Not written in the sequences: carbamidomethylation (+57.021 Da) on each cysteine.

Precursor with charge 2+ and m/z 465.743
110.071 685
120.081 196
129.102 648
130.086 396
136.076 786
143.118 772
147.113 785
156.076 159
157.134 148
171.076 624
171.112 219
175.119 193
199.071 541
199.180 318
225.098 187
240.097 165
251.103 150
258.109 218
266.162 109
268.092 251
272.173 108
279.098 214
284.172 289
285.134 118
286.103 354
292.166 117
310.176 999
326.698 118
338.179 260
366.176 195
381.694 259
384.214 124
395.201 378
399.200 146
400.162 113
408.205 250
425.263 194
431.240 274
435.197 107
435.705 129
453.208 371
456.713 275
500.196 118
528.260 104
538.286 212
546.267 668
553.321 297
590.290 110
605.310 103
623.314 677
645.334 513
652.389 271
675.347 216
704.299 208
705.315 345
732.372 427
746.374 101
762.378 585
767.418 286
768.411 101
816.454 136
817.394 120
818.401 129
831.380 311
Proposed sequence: YDVQHLR (very strong)
Modified residues: none
Monoisotopic mass: 929.4719 Da
Bond coverage: 5 of 6
Measured neutral mass: 929.471 Da
Peak labels: 175.119 is y1, 425.263 is y3, 553.321 is y4, 652.389 is y5, 326.698 is y5^2, 767.418 is y6, 384.214 is y6^2, 279.098 is b2, 251.103 is a2, 110.071 is H immonium, 136.076 is Y immonium

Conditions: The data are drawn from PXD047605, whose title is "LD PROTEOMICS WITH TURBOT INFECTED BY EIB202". Organism of origin: Scophthalmus maximus. Conditions of this sample: material: liver lipid droplets; time: 48 hours post-injection; treatment: PBS injection (control). The proteins underwent trypsin digestion. Fragmentation was carried out by HCD, with Q Exactive HF as the instrument.